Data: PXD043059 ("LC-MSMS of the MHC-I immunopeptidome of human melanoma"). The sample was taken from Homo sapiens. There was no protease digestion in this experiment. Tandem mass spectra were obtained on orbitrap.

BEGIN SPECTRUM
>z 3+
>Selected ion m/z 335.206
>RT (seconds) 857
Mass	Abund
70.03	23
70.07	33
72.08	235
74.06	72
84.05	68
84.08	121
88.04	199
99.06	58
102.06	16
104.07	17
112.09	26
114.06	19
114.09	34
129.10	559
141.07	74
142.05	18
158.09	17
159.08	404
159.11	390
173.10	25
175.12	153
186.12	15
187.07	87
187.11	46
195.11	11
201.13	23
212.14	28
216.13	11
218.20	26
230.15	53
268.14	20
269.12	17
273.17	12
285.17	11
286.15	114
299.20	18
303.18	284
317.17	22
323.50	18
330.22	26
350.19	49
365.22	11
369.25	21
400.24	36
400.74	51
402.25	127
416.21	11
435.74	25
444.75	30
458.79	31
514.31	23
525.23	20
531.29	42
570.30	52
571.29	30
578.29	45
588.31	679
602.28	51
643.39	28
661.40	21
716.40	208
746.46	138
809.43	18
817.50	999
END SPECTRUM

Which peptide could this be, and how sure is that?
SVASKSIRR, 0.98

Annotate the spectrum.
72.08 imm V
84.08 imm K-NH3
112.09 imm R-NH3
158.09 y(1)-NH3
159.11 a(2)
175.12 y(1)
187.11 b(2)
230.15 a(3)
273.17 y(7)^3
330.22 y(5)^2
365.22 y(6)-NH3^2
400.74 y(7)-NH3^2
458.79 y(8)^2
514.31 y(4)-NH3
746.46 y(6)
817.50 y(7)
Probable second peptide in the scan: DATKGEVQR, 3+, precursor 335.18. Ions: b(2) 187.07, y(2) 303.18, y(3) 402.25, b(4) 416.21, y(4) 531.29, y(5) 588.31, b(6) 602.28, y(6) 716.40